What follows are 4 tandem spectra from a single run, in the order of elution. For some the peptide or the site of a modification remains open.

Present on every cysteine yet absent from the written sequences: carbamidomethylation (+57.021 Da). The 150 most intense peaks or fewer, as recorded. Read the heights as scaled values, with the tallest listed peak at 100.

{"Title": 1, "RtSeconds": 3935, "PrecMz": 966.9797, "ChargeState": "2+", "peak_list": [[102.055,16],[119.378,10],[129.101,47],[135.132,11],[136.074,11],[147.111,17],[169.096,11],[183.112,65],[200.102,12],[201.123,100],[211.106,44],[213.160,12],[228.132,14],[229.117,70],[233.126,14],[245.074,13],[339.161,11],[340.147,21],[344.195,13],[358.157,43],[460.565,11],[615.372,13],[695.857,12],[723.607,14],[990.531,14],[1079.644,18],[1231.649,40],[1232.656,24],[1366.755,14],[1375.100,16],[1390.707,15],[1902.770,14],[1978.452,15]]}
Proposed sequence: EVEVEDPYENLGAQLVK picked at isotope +1 (90%)
Modifications: none | Intensity explained: 63%
Assigned peaks:
147.111,y1
615.372,y6
1231.649,y11
229.117,b2
358.157,b3
129.101,y1-18
211.106,b2-18
340.147,b3-18
102.055,a1
201.123,a2
200.102,internal AQ
228.132,internal NL
245.074,internal ED
136.074,immonium Y
1232.656,y11+i

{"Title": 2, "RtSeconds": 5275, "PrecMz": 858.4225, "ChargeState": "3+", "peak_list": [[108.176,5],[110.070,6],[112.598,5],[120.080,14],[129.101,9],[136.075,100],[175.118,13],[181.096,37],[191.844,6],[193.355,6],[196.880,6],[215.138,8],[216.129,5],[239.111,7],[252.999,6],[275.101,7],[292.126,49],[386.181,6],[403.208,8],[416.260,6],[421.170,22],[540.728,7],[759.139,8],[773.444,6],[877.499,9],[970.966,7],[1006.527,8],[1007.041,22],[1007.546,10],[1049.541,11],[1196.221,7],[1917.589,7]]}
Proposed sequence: YQEIVDFSGIN[Deamidated]EKGDFITLPMR (80%); or YQEIVDFSGINEKGDFITLPMR picked at isotope +1 (10%)
Assigned peaks (top candidate):
175.118,y1
403.208,y3
877.499,y7
1049.541,y9
970.966,y17^2
292.126,b2
421.170,b3
386.181,y3-17
275.101,b2-17
215.138,internal IT
120.080,immonium F
136.075,immonium Y

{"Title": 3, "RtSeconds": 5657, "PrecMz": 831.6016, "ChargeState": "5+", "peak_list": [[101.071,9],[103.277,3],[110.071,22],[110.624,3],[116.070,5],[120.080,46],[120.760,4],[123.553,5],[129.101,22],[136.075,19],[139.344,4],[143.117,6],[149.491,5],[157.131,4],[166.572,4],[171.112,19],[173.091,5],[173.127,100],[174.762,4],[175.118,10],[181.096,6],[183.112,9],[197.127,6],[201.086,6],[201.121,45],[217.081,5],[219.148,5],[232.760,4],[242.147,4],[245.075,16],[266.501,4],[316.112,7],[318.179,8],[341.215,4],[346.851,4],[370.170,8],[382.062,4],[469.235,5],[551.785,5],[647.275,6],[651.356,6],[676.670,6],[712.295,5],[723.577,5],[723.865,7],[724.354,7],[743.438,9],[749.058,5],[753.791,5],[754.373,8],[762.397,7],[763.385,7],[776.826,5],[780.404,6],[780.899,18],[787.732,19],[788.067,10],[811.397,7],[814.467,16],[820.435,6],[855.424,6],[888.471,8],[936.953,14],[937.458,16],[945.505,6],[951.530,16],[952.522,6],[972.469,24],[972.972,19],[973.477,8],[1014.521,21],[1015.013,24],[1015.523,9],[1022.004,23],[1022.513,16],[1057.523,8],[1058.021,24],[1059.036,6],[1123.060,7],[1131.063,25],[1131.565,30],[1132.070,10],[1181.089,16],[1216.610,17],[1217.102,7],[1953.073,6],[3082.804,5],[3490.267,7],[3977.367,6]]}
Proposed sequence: TVAGYCGKNDELDEAVAVFAVAYADRTEADHAELVGAVR picked at isotope +1 (90%)
Modifications: only the fixed ones | Intensity explained: 62%
Assigned peaks:
175.118,y1
743.438,y7
814.467,y8
951.530,y9
762.397,y14^2
855.424,y16^2
936.953,y17^2
972.469,y18^2
1022.004,y19^2
1057.523,y20^2
1131.063,y21^2
754.373,y21^3
201.121,b2
712.295,b13^2
776.826,b14^2
811.397,y15-17^2
183.112,b2-18
173.127,a2
143.117,internal VA-28
171.112,internal VA
173.091,internal EA-28
201.086,internal EA
217.081,internal DE-28
242.147,internal AVA
245.075,internal DE
316.112,internal DEA
318.179,internal AVF
341.215,internal AVAV
110.071,immonium H
120.080,immonium F
136.075,immonium Y
937.458,y17^2+i
972.972,y18^2+i
973.477,y18^2+2i
1022.513,y19^2+i
1058.021,y20^2+i
1131.565,y21^2+i
1132.070,y21^2+2i

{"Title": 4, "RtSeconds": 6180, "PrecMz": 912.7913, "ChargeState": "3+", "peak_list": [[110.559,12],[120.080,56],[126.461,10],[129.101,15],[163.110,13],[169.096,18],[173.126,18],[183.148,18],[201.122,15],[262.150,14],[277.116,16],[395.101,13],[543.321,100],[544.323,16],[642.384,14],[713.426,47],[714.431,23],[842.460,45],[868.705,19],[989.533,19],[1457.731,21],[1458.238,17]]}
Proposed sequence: SIADVLNMPIEEATDFFEAVPAISR picked at isotope +1 (90%)
Modifications: none | Intensity explained: 74%
Assigned peaks:
262.150,y2
543.321,y5
642.384,y6
713.426,y7
842.460,y8
989.533,y9
201.122,b2
173.126,a2
169.096,internal PA
277.116,internal FE
120.080,immonium F
544.323,y5+i
714.431,y7+i

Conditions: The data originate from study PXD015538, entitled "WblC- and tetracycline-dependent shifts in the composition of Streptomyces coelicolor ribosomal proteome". The sample was obtained from Streptomyces coelicolor A3(2). Sample conditions: strain: A3(2); material: 70S ribosome fraction; genotype: wild type; treatment: untreated. Protease: trypsin. MS2 spectra: HCD, acquired on Q Exactive.